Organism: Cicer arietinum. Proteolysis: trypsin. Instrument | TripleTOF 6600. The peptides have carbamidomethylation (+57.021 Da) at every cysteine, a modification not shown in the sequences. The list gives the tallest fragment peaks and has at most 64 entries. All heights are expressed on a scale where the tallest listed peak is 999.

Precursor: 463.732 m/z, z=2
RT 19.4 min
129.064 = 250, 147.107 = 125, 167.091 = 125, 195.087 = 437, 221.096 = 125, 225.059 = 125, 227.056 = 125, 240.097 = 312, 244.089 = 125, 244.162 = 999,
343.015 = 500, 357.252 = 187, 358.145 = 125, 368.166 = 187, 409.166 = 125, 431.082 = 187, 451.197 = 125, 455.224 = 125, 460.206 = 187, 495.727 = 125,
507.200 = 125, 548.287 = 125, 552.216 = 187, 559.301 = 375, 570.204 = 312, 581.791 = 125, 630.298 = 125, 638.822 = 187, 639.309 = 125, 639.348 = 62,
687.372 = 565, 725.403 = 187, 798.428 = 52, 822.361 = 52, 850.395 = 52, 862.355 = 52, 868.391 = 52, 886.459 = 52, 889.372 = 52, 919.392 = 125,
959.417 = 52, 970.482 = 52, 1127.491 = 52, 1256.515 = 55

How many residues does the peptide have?
8 residues long.

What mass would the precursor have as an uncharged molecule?
925.449 Da, obtained as 2 × (m/z − 1.00728).

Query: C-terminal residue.
K (lysine).

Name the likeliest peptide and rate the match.
[Gln->pyro-Glu]-QQQDSLPK
Reliability: high

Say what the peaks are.
244.162 is y2 | 687.372 is y6 | 559.301 is y5 | 240.097 is b2 | 357.252 is y3 | 552.216 is b5-H2O | 455.224 is parent-NH3²⁺

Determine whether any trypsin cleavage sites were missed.
There are none.

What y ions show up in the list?
y2, y3, y5 and y6.

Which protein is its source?
Heat shock 70 kDa protein 15-like (LOC101491162, A0A1S2YM36), residues 755 to 762 (not unique: other genes encoding it, 1).